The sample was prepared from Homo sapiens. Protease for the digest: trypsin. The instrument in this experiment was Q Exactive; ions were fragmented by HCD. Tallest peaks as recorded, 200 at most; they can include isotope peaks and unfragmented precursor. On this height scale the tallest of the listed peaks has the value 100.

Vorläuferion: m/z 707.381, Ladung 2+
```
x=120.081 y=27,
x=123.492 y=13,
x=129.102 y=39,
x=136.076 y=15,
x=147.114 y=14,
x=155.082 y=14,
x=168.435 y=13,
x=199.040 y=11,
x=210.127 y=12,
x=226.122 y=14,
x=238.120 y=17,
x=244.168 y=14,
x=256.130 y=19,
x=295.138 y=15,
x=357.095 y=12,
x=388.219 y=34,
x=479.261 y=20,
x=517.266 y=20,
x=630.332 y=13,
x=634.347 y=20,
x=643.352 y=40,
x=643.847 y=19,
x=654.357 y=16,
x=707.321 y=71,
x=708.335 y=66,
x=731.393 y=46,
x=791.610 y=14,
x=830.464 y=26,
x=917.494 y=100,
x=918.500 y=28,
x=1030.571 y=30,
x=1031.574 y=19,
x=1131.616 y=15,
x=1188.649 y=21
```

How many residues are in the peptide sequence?
15 residues.

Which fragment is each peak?
  129.102 y1-H2O+
  147.114 y1+
  155.082 GP internal
  226.122 b3+
  238.120 PGT-H2O internal
  256.130 PGT internal
  388.219 y4+
  479.261 b6-H2O+
  517.266 y5+
  634.347 y13-H2O++
  643.352 y13++
  731.393 y7+
  830.464 y8+
  917.494 y9+
  918.500 y9+ isotope
  1030.571 y10+
  1031.574 y10+ isotope
  1131.616 y11+
  1188.649 y12+

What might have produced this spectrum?
AGPGTLSVTIEGPSK, 0.99

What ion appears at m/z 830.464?
m/z 830.464 is y8+: the last 8 residues (VTIEGPSK), charge 1+.

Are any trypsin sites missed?
There are none.

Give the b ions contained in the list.
b3.